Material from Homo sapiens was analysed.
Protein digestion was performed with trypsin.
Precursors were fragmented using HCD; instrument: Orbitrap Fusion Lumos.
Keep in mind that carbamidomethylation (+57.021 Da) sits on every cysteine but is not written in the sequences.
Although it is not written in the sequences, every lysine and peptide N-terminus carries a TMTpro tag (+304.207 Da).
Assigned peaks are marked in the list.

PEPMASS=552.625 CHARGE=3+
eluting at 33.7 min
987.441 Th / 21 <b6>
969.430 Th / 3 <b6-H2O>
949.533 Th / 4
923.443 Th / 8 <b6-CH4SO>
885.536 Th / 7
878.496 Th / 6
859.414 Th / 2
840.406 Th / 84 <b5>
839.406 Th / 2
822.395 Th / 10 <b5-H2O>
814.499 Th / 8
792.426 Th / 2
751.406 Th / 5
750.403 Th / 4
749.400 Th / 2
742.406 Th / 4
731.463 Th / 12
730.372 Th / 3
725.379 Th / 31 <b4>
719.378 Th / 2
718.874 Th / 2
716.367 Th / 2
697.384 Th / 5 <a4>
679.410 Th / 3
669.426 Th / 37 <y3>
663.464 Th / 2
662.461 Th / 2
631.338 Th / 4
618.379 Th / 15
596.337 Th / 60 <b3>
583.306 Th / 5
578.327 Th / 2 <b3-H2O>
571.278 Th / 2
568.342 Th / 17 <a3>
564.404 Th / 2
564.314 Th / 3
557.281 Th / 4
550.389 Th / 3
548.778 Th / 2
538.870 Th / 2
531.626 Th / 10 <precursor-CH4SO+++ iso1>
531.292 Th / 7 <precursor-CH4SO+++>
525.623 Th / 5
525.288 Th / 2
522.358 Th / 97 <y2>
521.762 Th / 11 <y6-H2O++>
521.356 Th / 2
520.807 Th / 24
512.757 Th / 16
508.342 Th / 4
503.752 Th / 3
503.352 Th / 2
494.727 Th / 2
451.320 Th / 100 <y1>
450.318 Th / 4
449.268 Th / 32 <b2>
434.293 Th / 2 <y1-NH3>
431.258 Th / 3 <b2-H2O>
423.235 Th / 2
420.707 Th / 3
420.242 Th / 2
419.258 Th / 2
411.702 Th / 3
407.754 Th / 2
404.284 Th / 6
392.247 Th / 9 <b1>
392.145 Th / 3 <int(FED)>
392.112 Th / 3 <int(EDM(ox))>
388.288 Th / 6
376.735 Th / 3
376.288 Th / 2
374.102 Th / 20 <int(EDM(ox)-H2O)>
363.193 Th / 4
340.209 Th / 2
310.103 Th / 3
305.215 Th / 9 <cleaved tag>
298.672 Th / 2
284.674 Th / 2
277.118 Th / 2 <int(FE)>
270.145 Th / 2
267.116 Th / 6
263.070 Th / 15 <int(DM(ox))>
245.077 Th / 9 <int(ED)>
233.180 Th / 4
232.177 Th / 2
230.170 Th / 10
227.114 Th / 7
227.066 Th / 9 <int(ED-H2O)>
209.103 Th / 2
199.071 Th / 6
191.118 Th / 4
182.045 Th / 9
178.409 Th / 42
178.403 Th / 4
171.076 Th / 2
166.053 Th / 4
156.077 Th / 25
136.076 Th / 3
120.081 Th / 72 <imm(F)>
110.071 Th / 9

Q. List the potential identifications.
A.
- SGFEDM(ox)FAK (99%)

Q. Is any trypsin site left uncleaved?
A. Zero.

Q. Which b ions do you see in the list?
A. b1, b2, b3, b4, b5 and b6.

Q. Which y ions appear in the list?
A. y1, y2 and y3.